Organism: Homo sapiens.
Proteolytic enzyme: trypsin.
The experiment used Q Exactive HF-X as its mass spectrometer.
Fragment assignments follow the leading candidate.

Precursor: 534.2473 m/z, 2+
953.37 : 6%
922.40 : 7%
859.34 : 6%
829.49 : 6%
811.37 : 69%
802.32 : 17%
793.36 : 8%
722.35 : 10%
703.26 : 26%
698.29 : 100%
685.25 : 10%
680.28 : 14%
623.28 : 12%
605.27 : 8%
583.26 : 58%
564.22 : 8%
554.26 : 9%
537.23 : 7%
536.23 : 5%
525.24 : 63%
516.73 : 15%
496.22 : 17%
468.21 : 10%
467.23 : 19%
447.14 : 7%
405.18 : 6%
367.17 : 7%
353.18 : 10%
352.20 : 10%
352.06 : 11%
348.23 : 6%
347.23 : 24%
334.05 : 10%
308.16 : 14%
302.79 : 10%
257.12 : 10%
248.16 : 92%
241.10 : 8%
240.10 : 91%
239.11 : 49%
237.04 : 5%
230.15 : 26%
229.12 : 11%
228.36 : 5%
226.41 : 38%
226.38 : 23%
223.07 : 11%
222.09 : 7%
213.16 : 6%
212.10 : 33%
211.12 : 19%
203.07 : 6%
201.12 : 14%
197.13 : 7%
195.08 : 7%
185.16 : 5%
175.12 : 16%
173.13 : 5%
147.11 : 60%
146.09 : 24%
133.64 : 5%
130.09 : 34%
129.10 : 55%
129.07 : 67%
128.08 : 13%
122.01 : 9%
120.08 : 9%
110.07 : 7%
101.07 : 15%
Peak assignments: 101.07 = a1; 129.10 = y1-H2O; 130.09 = y1-NH3; 147.11 = y1; 173.13 = internal VT-CO; 201.12 = internal VT; 203.07 = internal DS; 229.12 = internal LD; 230.15 = y2-H2O; 237.04 = internal SC(mmts); 239.11 = b2-H2O; 240.10 = b2-NH3; 248.16 = y2; 257.12 = b2; 334.05 = internal DSC(mmts)-H2O; 347.23 = y3; 352.06 = internal DSC(mmts); 352.20 = b3-H2O; 353.18 = b3-NH3; 467.23 = b4-H2O; 468.21 = b4-NH3; 496.22 = y4; 525.24 = prec-H2O^2; 554.26 = b5-H2O; 583.26 = y5; 680.28 = y6-H2O; 698.29 = y6; 703.26 = b6-H2O; 793.36 = y7-H2O; 802.32 = b7-H2O; 811.37 = y7; 922.40 = y8-NH3
Peptide call: QQLDSC(mmts)VTK - 99%
Calculated monoisotopic mass: 1066.4787 Da | Share of listed intensity explained: 67% | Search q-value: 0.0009 | Protein's organism: Homo sapiens | Neutral mass: 1066.480 Da